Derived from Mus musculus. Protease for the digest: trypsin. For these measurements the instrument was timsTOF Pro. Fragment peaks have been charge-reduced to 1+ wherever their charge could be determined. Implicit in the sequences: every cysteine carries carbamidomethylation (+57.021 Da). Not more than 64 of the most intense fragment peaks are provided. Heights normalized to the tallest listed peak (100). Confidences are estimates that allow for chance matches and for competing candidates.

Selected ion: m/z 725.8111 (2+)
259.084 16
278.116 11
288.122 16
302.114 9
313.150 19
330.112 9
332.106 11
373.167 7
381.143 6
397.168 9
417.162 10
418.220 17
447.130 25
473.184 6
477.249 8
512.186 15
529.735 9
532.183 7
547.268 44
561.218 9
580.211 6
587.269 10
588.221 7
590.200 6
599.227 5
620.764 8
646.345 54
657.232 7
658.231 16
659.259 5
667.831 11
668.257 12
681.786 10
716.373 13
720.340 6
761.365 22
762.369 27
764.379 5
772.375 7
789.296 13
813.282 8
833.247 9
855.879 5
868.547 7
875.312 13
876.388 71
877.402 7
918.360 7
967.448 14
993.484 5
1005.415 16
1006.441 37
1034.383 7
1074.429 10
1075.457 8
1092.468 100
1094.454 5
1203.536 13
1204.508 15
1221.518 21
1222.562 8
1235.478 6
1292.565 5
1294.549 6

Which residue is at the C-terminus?
That is lysine (K).

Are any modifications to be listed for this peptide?
Negative.

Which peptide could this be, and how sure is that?
1. ASAESEDDVEEAAK 99%

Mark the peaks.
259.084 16 n/a
278.116 11 n/a
288.122 16 n/a
302.114 9 n/a
313.150 19 n/a
330.112 9 n/a
332.106 11 SED internal
373.167 7 n/a
381.143 6 n/a
397.168 9 n/a
417.162 10 AESE internal
418.220 17 n/a
447.130 25 n/a
473.184 6 DVEE internal
477.249 8 n/a
512.186 15 n/a
529.735 9 n/a
532.183 7 n/a
547.268 44 y5
561.218 9 n/a
580.211 6 n/a
587.269 10 n/a
588.221 7 n/a
590.200 6 n/a
599.227 5 n/a
620.764 8 n/a
646.345 54 y6
657.232 7 n/a
658.231 16 n/a
659.259 5 n/a
667.831 11 n/a
668.257 12 n/a
681.786 10 y13-17(2+)
716.373 13 n/a
720.340 6 n/a
761.365 22 y7
762.369 27 n/a
764.379 5 n/a
772.375 7 n/a
789.296 13 n/a
813.282 8 n/a
833.247 9 n/a
855.879 5 n/a
868.547 7 n/a
875.312 13 n/a
876.388 71 y8
877.402 7 n/a
918.360 7 n/a
967.448 14 n/a
993.484 5 n/a
1005.415 16 n/a
1006.441 37 n/a
1034.383 7 n/a
1074.429 10 n/a
1075.457 8 y10-17
1092.468 100 y10
1094.454 5 n/a
1203.536 13 n/a
1204.508 15 y11-17
1221.518 21 y11
1222.562 8 n/a
1235.478 6 n/a
1292.565 5 y12
1294.549 6 n/a

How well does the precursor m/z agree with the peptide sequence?
The calculated m/z is 725.8126, so the error is -2.1 ppm.

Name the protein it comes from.
Collagen alpha-5(VI) chain (Col6a5, A6H584), residues 142 to 155; number of other genes with the same peptide: 1.

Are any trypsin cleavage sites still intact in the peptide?
None were missed.

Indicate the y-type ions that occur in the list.
y5, y6, y7, y8, y10, y11 and y12.